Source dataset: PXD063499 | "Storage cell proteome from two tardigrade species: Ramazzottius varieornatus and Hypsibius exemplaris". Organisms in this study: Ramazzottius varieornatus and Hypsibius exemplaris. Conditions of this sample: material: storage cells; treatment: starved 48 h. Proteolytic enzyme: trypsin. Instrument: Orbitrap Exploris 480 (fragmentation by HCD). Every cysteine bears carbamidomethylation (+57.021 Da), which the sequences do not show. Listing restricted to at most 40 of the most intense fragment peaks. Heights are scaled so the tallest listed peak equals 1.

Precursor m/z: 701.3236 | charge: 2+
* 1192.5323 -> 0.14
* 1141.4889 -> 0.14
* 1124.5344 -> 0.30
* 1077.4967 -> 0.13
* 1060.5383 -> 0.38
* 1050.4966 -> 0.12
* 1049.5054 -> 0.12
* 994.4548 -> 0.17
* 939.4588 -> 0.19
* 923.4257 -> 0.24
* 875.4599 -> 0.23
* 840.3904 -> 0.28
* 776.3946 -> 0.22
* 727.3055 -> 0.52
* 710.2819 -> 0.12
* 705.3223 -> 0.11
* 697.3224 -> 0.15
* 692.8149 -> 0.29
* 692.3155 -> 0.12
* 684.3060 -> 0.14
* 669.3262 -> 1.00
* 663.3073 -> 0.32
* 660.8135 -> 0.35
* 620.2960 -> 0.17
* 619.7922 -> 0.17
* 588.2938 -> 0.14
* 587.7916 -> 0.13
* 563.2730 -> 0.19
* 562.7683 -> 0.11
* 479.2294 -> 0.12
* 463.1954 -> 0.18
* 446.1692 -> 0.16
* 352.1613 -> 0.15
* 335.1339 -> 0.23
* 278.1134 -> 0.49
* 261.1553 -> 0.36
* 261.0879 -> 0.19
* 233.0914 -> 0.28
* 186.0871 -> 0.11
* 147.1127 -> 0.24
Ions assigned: y1 at 147.1127; int(GQ) at 186.0871; b2-17 at 261.0879; y2 at 261.1553; b2 at 278.1134; b3 at 335.1339; b4-17 at 446.1692; b4 at 463.1954; y4 at 479.2294; y10^2+ at 562.7683; y11-64^2+ at 587.7916; y11-64^2+ 13C at 588.2938; y11^2+ at 619.7922; y11^2+ 13C at 620.2960; y6-64 at 663.3073; precursor-64^2+ at 669.3262; precursor-18^2+ at 692.3155; precursor-17^2+ at 692.8149; y6-17 at 710.2819; y6 at 727.3055; y7-64 at 776.3946; y7 at 840.3904; y8-64 at 875.4599; b8 at 923.4257; y8 at 939.4588; b9 at 994.4548; y9-18 at 1049.5054; y9-17 at 1050.4966; y10-64 at 1060.5383; b10-64 at 1077.4967; y10 at 1124.5344; b10 at 1141.4889
Top candidate: YNGQVLPEAM(+15.99)NK with a sodium ion in place of a proton (+21.982 Da); the site is not settled
How sure: 90%
From protein: Vitellogenin (RvY_01073-1, A0A1D1UL42)
Protein positions: 1652-1663
Taxon: Ramazzottius varieornatus